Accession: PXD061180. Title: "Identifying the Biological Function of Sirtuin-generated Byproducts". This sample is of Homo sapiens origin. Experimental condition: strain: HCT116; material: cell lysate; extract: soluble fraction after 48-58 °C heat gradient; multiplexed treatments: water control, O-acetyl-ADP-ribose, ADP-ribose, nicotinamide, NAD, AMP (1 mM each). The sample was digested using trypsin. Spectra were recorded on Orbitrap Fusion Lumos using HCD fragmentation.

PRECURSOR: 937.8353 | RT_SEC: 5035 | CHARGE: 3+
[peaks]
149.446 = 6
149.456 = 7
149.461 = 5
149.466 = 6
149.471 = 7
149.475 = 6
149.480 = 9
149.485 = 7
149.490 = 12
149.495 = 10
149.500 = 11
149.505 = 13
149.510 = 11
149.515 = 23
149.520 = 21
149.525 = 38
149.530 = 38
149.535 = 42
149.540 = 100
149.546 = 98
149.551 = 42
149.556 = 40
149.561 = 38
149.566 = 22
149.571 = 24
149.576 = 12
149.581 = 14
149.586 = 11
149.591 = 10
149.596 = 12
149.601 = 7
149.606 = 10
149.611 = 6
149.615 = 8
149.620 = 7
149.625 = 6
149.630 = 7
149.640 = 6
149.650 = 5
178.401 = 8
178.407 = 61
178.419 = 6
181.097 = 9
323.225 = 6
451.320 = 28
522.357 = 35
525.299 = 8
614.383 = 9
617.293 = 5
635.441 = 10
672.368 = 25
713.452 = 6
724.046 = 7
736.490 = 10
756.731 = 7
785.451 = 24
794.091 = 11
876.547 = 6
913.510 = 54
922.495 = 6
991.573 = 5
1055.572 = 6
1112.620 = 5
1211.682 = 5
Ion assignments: 451.320 [y1 +K[TMTpro]]; 522.357 [y2 +A]; 635.441 [y3 +I]; 736.490 [y4 +T]; 1055.572 [y7 +DGM[Oxidation]]; 525.299 [b2 +[TMTpro]-GY]; 672.368 [b3 +F]; 785.451 [b4 +I]; 913.510 [b5 +Q]; 876.547 [y6-CH4SO]; 991.573 [y7-CH4SO]
Ranked matches:
  [TMTpro]-GYFIQPTVFGDVQDGM[Oxidation]TIAK[TMTpro] (0.90)
Modifications: a TMTpro tag on the N-terminus, oxidation on M16 and a TMTpro tag on K20 | Calculated monoisotopic mass: 2810.4810 Da | Precursor error: +1.1 ppm | Share of listed intensity explained: 19% | Bond coverage: 9 of 19 | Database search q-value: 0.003 | Protein match: Aldehyde dehydrogenase, mitochondrial (ALDH2, P05091) | Organism: Homo sapiens | Stretches of unproven order: G1-Y2, P6-Q13, D14-M16